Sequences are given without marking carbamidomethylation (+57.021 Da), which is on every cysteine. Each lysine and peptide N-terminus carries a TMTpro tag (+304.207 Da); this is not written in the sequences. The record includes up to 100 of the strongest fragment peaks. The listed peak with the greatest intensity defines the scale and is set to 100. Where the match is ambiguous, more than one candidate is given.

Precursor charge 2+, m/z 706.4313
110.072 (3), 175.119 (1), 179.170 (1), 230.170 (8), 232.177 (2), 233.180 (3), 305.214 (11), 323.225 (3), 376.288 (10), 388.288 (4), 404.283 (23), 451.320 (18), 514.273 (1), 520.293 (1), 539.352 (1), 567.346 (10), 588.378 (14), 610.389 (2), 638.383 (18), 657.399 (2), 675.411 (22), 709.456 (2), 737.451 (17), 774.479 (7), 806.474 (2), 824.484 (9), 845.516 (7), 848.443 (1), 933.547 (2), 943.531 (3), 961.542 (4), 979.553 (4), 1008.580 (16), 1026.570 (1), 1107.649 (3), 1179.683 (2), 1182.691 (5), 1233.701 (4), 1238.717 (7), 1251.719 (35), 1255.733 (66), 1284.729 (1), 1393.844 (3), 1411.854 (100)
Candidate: VYAVSHK (0.99)
PTMs: only the fixed ones; Formula: C53[13C]14H108N12[15N]4O16; Precursor error: +0.0 ppm; Cleavages seen: 6 of 6; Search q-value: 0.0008; Taxon: Python bivittatus; Residues the ladder does not order: none
Labelled peaks:
451.320 y_1
588.378 y_2
675.411 y_3
774.479 y_4
845.516 y_5
1008.580 y_6
404.283 b_1
567.346 b_2
638.383 b_3
737.451 b_4
824.484 b_5
961.542 b_6
657.399 y_3-H2O
806.474 b_5-H2O
943.531 b_6-H2O
376.288 a_1
539.352 a_2
610.389 a_3
709.456 a_4
933.547 a_6
1411.854 prec
110.072 imm H
305.214 cleaved tag

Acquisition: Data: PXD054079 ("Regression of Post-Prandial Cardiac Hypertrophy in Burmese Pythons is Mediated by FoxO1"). Sample from Python bivittatus. Experimental condition: material: heart ventricle tissue; mixed: pooled feeding timepoints (TMT multiplex). Protease: trypsin. Mass spectrometer: Q Exactive HF-X. Fragment m/z values are singly charged equivalents where a charge could be assigned, and as recorded otherwise.